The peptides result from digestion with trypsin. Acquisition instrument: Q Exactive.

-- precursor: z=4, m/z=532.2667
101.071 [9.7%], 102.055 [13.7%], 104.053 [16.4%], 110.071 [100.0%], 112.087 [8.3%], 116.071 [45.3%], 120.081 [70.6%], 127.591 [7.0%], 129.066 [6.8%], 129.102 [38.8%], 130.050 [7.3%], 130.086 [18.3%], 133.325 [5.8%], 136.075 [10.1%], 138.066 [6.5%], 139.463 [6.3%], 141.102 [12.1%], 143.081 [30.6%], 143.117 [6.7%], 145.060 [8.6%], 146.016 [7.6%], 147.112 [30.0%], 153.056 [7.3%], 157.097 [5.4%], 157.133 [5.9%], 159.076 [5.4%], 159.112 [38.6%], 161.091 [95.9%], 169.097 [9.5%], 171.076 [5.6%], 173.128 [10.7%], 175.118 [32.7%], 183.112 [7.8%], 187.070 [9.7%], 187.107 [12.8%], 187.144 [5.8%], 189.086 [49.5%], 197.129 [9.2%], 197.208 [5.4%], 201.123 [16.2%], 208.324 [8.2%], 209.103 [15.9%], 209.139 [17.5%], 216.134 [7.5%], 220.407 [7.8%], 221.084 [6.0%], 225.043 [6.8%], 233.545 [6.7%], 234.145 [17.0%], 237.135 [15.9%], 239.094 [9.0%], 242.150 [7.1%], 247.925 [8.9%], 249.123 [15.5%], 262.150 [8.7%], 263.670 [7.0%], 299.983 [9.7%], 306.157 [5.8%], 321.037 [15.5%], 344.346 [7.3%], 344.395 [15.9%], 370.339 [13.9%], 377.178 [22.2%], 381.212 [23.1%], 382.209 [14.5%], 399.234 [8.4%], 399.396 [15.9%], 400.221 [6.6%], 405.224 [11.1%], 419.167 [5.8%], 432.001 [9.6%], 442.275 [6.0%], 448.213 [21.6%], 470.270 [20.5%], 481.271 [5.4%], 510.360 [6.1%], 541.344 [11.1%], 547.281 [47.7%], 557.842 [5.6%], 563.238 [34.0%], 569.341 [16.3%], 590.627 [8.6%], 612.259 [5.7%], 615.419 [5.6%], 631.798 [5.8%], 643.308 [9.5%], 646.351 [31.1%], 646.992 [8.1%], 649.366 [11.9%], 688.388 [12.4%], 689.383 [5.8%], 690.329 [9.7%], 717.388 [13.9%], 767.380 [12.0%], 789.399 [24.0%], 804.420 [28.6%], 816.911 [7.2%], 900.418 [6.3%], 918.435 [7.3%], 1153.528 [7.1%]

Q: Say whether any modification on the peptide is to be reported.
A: The answer is no.

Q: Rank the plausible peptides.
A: TSPAHVTGINRPHDFDFSK (0.99)

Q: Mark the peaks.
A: immonium H at 110.071, a2 at 161.091, immonium F at 120.081, b2 at 189.086, y1-H2O at 129.102, y1 at 147.112, y3 at 381.212, y1-NH3 at 130.086, y2 at 234.145, y13++ at 767.380, int. PAHV at 405.224, y5 at 643.308, y15+++ at 590.627, immonium R-NH3 at 112.087, y2-H2O at 216.134, y14++ at 816.911, y10++ at 631.798, int. PAH at 306.157, b2-H2O at 171.076

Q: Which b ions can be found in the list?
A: b2.

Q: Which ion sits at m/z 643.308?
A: The peak at m/z 643.308 comes from y5, that is, the last 5 residues (FDFSK), charge 1+.

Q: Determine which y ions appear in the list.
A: y1, y2, y3, y5, y10, y13, y14 and y15.